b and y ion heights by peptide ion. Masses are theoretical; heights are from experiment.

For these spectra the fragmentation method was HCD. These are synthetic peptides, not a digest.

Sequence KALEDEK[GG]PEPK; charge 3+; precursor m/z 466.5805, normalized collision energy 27
147.11   4 [y1]
200.14   1 [b2]
235.63   21 [y4++]
244.17   70 [y2]
313.22   6 [b3]
356.70   7 [y5++]
373.21   3 [y3]
421.22   2 [y6++]
442.27   5 [b4]
464.74   15 [b7++]
470.26   100 [y4]
478.74   1 [y7++]
513.27   2 [b8++]
543.26   2 [y8++]
557.29   20 [b5]
577.79   10 [b9++]
599.80   3 [y9++]
635.32   3 [y10++]
686.34   19 [b6]
712.40   7 [y5]
841.44   1 [y6]
928.47   10 [b7]
956.47   3 [y7]
1085.51   2 [y8]

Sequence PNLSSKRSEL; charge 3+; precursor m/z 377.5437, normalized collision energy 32
132.10   16 [y1]
212.10   33 [b2]
316.69   1 [y5++]
325.19   10 [b3]
360.21   8 [y6++]
403.72   33 [y7++]
412.22   3 [b4]
460.26   21 [y8++]
500.26   8 [b9++]
504.28   18 [y4]
517.29   21 [y9++]
632.37   13 [y5]
719.40   31 [y6]
806.44   100 [y7]
919.52   3 [y8]

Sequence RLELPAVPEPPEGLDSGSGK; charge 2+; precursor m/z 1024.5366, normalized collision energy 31
147.11   5 [y1]
204.13   10 [y2]
270.19   2 [b2]
291.17   11 [y3]
348.19   13 [y4]
399.24   11 [b3]
435.22   33 [y5]
512.32   17 [b4]
550.25   17 [y6]
663.33   2 [y7]
680.41   16 [b6]
720.35   18 [y8]
779.48   97 [b7]
849.39   2 [y9]
876.53   3 [b8]
946.45   14 [y10]
1005.57   88 [b9]
1043.50   100 [y11]
1102.63   7 [b10]
1172.54   2 [y12]
1269.60   45 [y13]
1328.72   9 [b12]
1368.66   5 [y14]
1385.74   4 [b13]
1498.83   4 [b14]
1536.75   7 [y16]
1613.85   15 [b15]
1649.84   2 [y17]
1700.89   2 [b16]
1757.91   2 [b17]
1844.94   2 [b18]
1901.96   2 [b19]

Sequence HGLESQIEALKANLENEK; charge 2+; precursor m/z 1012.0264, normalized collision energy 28
147.11   6 [y1]
195.09   48 [b2]
308.17   38 [b3]
390.20   76 [y3]
437.21   82 [b4]
519.24   44 [y4]
524.25   30 [b5]
632.33   26 [y5]
652.30   46 [b6]
746.37   43 [y6]
765.39   81 [b7]
817.41   100 [y7]
858.44   6 [y15++]
874.45   22 [b16++]
894.43   67 [b8]
914.99   29 [y16++]
938.97   58 [b17++]
943.50   83 [y17++]
945.50   76 [y8]
965.47   59 [b9]
1058.58   33 [y9]
1078.55   91 [b10]
1129.62   46 [y10]
1206.65   41 [b11]
1258.66   56 [y11]
1277.68   19 [b12]
1371.75   27 [y12]
1391.73   16 [b13]
1504.81   8 [b14]
1586.84   24 [y14]
1633.85   7 [b15]

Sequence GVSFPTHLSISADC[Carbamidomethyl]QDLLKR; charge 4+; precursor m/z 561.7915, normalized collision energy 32
157.10   33 [b2]
175.12   20 [y1]
244.13   10 [b3]
265.19   4 [y4++]
303.21   11 [y2]
322.71   2 [y5++]
386.74   2 [y6++]
416.30   14 [y3]
466.75   27 [y7++]
524.27   14 [y8++]
529.38   18 [y4]
552.62   38 [y14+++]
559.78   10 [y9++]
586.31   14 [y15+++]
603.30   27 [y10++]
618.66   100 [y16+++]
644.41   25 [y5]
659.84   14 [y11++]
667.68   16 [y17+++]
690.68   4 [b19+++]
696.69   17 [y18+++]
703.36   34 [y12++]
759.90   29 [y13++]
772.47   16 [y6]
828.43   26 [y14++]
878.95   15 [y15++]
927.48   38 [y16++]
932.50   19 [y7]
1047.53   9 [y8]
1118.56   6 [y9]
1205.59   15 [y10]
1318.68   2 [y11]
1405.71   9 [y12]
1518.79   3 [y13]

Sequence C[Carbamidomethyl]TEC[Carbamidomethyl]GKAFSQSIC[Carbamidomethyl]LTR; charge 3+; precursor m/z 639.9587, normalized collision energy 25
262.09   40 [b2]
391.13   10 [b3]
477.69   10 [b8++]
549.28   70 [y4]
585.24   20 [b10++]
628.76   20 [b11++]
662.37   30 [y5]
684.36   30 [y12++]
749.40   70 [y6]
764.37   50 [y13++]
828.90   100 [y14++]
877.46   20 [y7]
879.42   20 [y15++]
964.49   20 [y8]

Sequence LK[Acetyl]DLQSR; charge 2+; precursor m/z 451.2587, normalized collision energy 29
175.12   4 [y1]
262.15   6 [y2]
284.20   15 [b2]
390.21   8 [y3]
394.72   14 [y6++]
399.22   9 [b3]
503.29   22 [y4]
618.32   100 [y5]
788.43   34 [y6]